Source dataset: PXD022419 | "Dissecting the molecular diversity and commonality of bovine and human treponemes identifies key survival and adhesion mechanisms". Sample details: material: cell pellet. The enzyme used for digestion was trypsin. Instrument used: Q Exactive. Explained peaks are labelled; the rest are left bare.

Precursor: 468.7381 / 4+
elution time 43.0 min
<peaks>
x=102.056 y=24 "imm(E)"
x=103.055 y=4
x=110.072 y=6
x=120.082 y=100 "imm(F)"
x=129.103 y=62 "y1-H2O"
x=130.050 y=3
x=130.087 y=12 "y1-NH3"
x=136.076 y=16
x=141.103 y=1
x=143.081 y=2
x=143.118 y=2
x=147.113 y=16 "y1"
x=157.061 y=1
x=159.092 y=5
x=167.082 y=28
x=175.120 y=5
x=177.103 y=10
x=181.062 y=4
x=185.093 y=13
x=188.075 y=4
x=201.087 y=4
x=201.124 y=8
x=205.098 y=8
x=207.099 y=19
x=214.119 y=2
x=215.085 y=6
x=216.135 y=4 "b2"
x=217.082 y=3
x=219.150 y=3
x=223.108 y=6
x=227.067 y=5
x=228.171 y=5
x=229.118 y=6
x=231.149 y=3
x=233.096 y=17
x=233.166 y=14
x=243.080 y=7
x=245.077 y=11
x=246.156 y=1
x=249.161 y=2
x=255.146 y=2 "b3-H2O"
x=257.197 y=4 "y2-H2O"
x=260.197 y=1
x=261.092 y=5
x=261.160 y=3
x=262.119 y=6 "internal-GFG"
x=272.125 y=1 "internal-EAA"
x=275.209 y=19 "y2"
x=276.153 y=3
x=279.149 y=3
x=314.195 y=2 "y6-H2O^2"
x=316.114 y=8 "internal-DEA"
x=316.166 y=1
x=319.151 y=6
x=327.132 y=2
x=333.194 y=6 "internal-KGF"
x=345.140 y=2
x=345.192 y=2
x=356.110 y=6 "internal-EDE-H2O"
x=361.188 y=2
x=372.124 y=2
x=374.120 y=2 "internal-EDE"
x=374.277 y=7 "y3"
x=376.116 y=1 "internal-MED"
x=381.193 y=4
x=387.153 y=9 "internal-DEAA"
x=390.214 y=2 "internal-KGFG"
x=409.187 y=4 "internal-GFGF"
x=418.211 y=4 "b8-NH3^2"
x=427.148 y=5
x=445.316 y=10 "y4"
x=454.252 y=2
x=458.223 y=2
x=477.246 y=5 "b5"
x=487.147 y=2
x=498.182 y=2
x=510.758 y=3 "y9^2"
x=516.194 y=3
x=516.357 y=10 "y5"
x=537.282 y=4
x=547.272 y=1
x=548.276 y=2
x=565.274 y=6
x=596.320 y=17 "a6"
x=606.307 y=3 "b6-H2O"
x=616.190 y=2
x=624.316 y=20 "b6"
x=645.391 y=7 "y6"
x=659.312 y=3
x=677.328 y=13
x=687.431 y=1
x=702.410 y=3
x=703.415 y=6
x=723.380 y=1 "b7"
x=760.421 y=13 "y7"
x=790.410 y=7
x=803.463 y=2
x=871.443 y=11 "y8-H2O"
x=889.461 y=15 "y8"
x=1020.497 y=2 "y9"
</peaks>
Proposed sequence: SKGFGFVEMEDEAAVKK
Est. probability: 99%
Other contenders: none in contention
Modified residues: none; Molecular formula: C83H130N20O27S; Calculated mass: 1870.9135 Da; Precursor error: +5.2 ppm; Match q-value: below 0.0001; Protein match: RNA-binding protein (rbpD, A0A0B7GZV0); Precursor neutral mass: 1870.923 Da; Order not fixed by the main ion series: S1-K2, G3-G5